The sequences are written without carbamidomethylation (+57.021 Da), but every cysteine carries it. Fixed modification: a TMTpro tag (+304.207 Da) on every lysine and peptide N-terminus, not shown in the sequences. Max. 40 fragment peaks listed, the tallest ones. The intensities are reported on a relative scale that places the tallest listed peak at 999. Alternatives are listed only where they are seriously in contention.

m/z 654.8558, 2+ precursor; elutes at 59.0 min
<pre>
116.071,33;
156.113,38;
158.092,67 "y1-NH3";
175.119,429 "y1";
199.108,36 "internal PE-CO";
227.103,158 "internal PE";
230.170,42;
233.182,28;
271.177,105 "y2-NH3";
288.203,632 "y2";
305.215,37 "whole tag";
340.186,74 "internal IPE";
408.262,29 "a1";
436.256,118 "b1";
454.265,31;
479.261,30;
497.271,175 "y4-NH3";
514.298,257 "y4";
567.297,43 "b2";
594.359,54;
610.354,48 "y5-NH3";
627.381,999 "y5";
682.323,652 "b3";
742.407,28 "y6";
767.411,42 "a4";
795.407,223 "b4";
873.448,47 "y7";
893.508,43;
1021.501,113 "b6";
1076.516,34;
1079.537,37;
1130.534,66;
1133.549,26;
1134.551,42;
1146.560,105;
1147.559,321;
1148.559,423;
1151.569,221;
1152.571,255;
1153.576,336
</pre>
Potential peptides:
  MMDIPEIR - 99%
Elemental formula: C50[13C]7H98N12[15N]2O16S2; Intensity explained: 67%; Backbone bonds with an ion: 6 of 7; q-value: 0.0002; Source protein: Protein CMSS1 (CMSS1, Q9BQ75); Protein positions: 247-254; Organism: Homo sapiens; Observed mass: 1307.697 Da

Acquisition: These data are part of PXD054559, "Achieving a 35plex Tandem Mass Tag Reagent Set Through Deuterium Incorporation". The sample was sourced from Homo sapiens. Sample details: material: cells. Digestion protease: trypsin. Frag. method: HCD.